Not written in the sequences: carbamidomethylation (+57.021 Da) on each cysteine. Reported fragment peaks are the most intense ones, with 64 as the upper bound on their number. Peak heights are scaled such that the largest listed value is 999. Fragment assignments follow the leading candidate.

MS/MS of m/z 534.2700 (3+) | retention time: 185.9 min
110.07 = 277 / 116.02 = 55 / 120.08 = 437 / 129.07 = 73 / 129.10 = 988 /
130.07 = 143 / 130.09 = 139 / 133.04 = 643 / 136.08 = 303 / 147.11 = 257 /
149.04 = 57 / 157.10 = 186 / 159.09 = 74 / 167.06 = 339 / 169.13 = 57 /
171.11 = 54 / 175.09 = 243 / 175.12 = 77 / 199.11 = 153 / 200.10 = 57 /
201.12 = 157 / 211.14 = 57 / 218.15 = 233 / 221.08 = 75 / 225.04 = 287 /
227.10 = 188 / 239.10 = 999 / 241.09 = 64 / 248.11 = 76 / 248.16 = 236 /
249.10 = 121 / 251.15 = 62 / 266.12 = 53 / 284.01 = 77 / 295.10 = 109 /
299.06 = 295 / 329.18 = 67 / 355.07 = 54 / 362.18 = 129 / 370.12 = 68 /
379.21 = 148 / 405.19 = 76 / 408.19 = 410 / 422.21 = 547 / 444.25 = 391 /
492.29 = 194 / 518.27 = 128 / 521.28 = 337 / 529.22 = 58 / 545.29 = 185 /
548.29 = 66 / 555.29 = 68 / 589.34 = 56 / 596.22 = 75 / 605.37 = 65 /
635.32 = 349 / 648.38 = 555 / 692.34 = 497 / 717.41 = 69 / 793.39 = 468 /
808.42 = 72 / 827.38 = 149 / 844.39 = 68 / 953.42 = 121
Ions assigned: 147.11 -> y1+; 248.16 -> y2+; 408.19 -> y3+; 521.28 -> y4+; 635.32 -> y5+; 692.34 -> y6+; 793.39 -> y7+; 953.42 -> y8+; 157.10 -> b1+; 422.21 -> b3+; 648.38 -> b5+; 808.42 -> b6+; 130.09 -> y1-NH3+; 405.19 -> b3-NH3+; 518.27 -> b4-NH3+; 129.10 -> a1+; 251.15 -> HI internal; 266.12 -> QH internal; 379.21 -> QHI internal; 492.29 -> QHIL internal; 110.07 -> imm H; 133.04 -> imm C(cam)
Top hit: (carb)-IQHILCTGNLCTK (99%)
Mods: carbamylation on the N-terminus | Elemental formula: C66H113N21O21S2 | Monoisotopic mass: 1599.7861 Da | Matched intensity: 51% | Cleavages seen: 10 of 12 | Protein's organism: Homo sapiens | Precursor neutral mass: 1599.788 Da | Order not fixed by the main ion series: Q2-H3

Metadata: The material is from Homo sapiens. Conditions of this sample: strain: HEK293T; material: cells; method: Q Exactive, data-dependent MS/MS. The protease here was trypsin. Fragmentation was done with HCD.